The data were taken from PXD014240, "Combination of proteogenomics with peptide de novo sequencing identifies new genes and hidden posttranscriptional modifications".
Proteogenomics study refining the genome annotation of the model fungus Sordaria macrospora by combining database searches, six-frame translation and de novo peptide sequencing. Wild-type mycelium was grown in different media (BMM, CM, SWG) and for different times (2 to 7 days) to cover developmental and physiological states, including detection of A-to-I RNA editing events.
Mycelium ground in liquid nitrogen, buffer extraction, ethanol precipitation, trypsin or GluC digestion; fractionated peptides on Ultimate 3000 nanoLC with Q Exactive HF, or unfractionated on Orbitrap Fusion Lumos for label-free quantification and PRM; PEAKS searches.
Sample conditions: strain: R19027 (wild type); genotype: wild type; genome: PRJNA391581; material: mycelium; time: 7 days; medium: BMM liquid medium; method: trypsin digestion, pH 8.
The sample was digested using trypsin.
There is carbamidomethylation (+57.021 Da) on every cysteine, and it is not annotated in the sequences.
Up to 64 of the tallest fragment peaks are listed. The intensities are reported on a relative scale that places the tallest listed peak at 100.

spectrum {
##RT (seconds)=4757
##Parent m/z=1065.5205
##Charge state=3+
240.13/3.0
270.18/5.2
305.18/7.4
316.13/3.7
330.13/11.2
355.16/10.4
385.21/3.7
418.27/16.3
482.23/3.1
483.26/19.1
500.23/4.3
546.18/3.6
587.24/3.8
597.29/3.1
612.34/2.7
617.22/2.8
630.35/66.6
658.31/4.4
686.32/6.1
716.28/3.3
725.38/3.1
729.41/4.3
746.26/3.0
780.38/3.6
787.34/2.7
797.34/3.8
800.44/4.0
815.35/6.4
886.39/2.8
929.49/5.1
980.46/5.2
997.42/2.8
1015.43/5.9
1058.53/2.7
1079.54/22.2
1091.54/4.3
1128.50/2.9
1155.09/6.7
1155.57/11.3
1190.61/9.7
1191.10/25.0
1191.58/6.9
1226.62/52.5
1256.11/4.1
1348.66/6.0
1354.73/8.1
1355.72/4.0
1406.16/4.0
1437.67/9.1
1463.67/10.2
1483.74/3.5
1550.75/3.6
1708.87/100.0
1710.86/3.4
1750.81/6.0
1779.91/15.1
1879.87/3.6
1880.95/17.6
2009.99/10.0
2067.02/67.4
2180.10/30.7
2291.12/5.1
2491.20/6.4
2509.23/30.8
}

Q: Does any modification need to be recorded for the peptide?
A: No.

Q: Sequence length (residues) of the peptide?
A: The peptide has 31 residues.

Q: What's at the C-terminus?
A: K (lysine).

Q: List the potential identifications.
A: GIVDDWEAELGETAPGAEKPAEEAVPDLSAK [near certain, 99%]

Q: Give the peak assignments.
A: 305.18: y3 | 418.27: y4 | 630.35: y6 | 729.41: y7 | 800.44: y8 | 929.49: y9 | 1058.53: y10 | 1226.62: y12 | 1354.73: y13 | 1483.74: y14 | 1708.87: y17 | 1779.91: y18 | 1880.95: y19 | 2009.99: y20 | 2067.02: y21 | 2180.10: y22 | 1155.09: y23++ | 1190.61: y24++ | 2509.23: y25 | 270.18: b3 | 385.21: b4 | 500.23: b5 | 686.32: b6 | 815.35: b7 | 886.39: b8 | 1015.43: b9 | 1128.50: b10 | 612.34: y6-H2O | 2291.12: y23-H2O | 2491.20: y25-H2O | 482.23: b5-H2O | 797.34: b7-H2O | 997.42: b9-H2O | 316.13: int. WE | 330.13: int. VDD | 355.16: int. PGAE | 483.26: int. PGAEK | 546.18: int. DDWE | 597.29: int. PAEEAV

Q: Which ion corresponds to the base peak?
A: The peak at m/z 1708.87 comes from y17, that is, the last 17 residues (PGAEKPAEEAVPDLSAK), charge 1+.

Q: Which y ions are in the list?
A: y3, y4, y6, y7, y8, y9, y10, y12, y13, y14, y17, y18, y19, y20, y21, y22, y23, y24 and y25.

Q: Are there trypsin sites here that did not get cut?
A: It has none.